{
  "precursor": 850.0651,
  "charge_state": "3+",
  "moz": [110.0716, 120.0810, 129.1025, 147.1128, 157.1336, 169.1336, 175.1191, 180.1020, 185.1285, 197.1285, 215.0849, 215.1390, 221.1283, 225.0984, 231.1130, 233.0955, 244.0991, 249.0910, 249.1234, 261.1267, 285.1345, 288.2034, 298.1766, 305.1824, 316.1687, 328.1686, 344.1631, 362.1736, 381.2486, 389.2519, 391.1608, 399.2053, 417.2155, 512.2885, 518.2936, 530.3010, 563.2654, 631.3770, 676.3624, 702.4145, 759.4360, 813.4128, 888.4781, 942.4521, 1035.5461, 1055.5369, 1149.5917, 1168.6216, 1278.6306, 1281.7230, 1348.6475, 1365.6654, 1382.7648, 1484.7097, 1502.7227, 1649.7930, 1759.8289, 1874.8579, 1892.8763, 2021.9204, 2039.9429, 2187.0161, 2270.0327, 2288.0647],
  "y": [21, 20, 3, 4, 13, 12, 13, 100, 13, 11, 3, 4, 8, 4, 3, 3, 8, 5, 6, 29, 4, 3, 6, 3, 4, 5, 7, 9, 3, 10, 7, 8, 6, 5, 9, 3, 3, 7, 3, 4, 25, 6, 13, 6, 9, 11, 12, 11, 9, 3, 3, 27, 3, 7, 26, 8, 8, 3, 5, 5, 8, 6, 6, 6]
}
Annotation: 110.0716 -> imm H | 120.0810 -> imm F | 157.1336 -> internal AI-CO | 175.1191 -> y1+ | 185.1285 -> internal AI | 197.1285 -> b2-CH4SO+ | 215.1390 -> internal TL | 221.1283 -> internal TF-CO | 225.0984 -> internal HS | 231.1130 -> internal TF-H2O | 249.0910 -> internal M(ox)T | 249.1234 -> internal TF | 261.1267 -> b2+ | 285.1345 -> internal FH | 288.2034 -> y2+ | 298.1766 -> b3-CH4SO+ | 344.1631 -> b3-H2O+ | 362.1736 -> b3+ | 389.2519 -> y3+ | 391.1608 -> internal FDQ | 518.2936 -> y4+ | 631.3770 -> y5+ | 702.4145 -> y6+ | 759.4360 -> y7+ | 888.4781 -> y8+ | 1035.5461 -> y9+ | 1149.5917 -> y10+ | 1278.6306 -> y11+ | 1348.6475 -> y12-NH3+ | 1365.6654 -> y12+ | 1484.7097 -> y13-H2O+ | 1502.7227 -> y13+ | 1649.7930 -> y14+ | 1759.8289 -> y15-H2O+ | 1874.8579 -> y16-H2O+ | 1892.8763 -> y16+ | 2021.9204 -> y17-H2O+ | 2039.9429 -> y17+ | 2187.0161 -> y18+ | 2270.0327 -> y19-H2O+ | 2288.0647 -> y19+
Candidate: LM(ox)TFFDQFHSENFEGAIETLR [high]
Molecular formula: C115H166N28O36S
Share of listed intensity explained: 65%
Cleavages seen: 18 of 20
Precursor neutral mass: 2547.173 Da
Order taken from the database: L1-M2, D6-Q7

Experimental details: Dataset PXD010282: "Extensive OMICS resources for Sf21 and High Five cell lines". The study's record names Spodoptera frugiperda and Trichoplusia ni. Recorded for this sample: strain: Sf21; material: cells; extract: tryptic peptides, high pH reversed-phase prefractionated; method: MaxQuant Andromeda peak list, HCD FTMS. The digesting enzyme was trypsin. Multiply charged fragments may be listed at their singly charged m/z, since the data were charge-deconvoluted.